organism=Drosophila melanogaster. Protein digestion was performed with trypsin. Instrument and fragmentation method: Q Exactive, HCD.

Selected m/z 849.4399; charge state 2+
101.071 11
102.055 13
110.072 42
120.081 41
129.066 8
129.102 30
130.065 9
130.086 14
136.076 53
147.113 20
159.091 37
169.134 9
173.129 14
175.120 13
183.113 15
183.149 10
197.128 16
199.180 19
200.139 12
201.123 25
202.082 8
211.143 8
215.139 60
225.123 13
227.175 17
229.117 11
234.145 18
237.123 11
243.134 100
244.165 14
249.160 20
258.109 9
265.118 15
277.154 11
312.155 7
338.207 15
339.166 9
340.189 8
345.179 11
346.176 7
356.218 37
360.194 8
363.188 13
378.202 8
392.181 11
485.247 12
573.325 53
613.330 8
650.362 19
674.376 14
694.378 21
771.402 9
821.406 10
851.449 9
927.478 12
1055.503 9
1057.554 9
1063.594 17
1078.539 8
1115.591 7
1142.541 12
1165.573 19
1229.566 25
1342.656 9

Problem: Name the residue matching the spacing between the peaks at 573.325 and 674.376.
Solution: A residue mass of 101.048, that of threonine (T), matches the observed gap of 101.051.

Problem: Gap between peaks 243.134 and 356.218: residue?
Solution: Observed difference: 113.084. Matching residue: leucine or isoleucine (L/I). Residue mass: 113.084.

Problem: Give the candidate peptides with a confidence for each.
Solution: ELLLSSSFM[Oxidation]TPIESK, probability 99%

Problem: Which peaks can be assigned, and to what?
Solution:
a1 102.06
imm. F 120.08
y1-H2O 129.10
y1-NH3 130.09
y1 147.11
LS-CO internal 173.13
LS-H2O internal 183.11
PI-CO internal 183.15
LL-CO internal 199.18
LS internal 201.12
PI internal 211.14
a2 215.14
b2-H2O 225.12
LL internal 227.18
y2 234.15
b2 243.13
b3-H2O 338.21
PIE internal 340.19
y3-H2O 345.18
b3 356.22
y3 363.19
y5 573.33
y6 674.38
y7 821.41
y9 1055.50
y10-CH4SO 1078.54
y10 1142.54
y11-CH4SO 1165.57
y11 1229.57
y12 1342.66

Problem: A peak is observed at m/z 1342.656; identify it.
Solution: The ion y12 accounts for m/z 1342.656: the last 12 residues (LSSSFMTPIESK), charge 1+.

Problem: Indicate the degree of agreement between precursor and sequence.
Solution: The m/z calculates to 849.4369, so the error is +3.5 ppm.